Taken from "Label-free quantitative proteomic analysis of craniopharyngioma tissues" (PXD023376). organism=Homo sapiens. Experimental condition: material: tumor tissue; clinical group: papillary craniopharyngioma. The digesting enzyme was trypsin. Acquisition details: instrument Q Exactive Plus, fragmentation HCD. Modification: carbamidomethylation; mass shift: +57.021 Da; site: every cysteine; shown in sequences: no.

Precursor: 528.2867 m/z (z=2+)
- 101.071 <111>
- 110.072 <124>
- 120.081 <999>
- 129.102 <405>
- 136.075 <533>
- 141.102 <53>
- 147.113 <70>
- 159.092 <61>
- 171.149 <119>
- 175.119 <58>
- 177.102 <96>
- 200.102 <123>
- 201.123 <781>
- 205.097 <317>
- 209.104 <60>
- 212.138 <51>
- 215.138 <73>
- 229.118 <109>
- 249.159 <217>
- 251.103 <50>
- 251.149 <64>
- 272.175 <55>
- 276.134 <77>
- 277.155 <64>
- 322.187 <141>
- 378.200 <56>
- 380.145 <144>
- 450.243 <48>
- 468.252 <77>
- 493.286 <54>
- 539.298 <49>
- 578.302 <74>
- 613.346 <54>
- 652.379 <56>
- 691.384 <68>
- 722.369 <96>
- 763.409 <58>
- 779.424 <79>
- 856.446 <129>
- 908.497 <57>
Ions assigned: y4 (468.252) | y5 (539.298) | y6 (652.379) | y9 (908.497) | b2 (205.097) | b3 (276.134) | y2-18 (200.102) | y4-18 (450.243) | y7-17 (763.409) | a2 (177.102) | int. LAH (322.187) | immonium Q (101.071) | immonium H (110.072) | immonium F (120.081)
Likeliest peptide: FGAQLAHIQA
Conf.: probable, 95%
Chemical formula: C48H74N14O13
Theoretical neutral mass: 1054.5560 Da
Precursor error: +2.7 ppm
Bonds covered: 6 of 9
From protein: Keratin, type I cytoskeletal 19 (KRT19, P08727)
Protein positions: 331-340
Measured neutral mass: 1054.559 Da
Order not fixed by the main ion series: H7-A10